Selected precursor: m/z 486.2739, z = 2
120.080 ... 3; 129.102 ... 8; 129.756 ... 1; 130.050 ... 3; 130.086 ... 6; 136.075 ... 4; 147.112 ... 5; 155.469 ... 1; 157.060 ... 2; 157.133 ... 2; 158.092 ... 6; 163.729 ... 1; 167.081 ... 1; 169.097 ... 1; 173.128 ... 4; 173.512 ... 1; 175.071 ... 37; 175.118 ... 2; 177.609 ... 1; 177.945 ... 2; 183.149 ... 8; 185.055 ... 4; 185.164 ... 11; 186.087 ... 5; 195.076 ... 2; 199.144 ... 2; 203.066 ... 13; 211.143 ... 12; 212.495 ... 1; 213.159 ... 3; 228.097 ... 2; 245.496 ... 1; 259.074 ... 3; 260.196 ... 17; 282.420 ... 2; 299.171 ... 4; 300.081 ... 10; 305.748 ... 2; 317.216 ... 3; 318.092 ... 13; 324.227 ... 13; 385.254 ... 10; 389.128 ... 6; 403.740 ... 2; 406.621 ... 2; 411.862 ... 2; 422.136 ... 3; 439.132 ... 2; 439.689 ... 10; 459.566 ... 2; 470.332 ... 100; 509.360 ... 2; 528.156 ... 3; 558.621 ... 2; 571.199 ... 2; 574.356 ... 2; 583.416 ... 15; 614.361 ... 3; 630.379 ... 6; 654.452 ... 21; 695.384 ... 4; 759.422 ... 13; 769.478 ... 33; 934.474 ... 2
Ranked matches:
  DSDAIPLLK, probability 99%
Modifications: none
Elemental formula: C43H74N10O15
Precursor error: -0.3 ppm
Share of listed intensity explained: 69%
Order not fixed by the main ion series: D1-S2, P6-L7
Annotated peaks:
* 147.112 = y1
* 260.196 = y2
* 470.332 = y4
* 583.416 = y5
* 654.452 = y6
* 769.478 = y7
* 203.066 = b2
* 318.092 = b3
* 389.128 = b4
* 129.102 = y1-H2O
* 130.086 = y1-NH3
* 185.055 = b2-H2O
* 300.081 = b3-H2O
* 175.071 = a2
* 183.149 = IP-CO internal
* 211.143 = IP internal
* 324.227 = IPL internal

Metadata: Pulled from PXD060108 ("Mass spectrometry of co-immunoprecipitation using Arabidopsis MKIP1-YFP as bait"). Sample from Arabidopsis thaliana. Conditions of this sample: strain: Col-0; extract: anti-YFP co-immunoprecipitate. The digestion used trypsin. MS instrument: Q Exactive. Processing: isotope clusters collapsed and converted to charge 1; other peaks left as measured.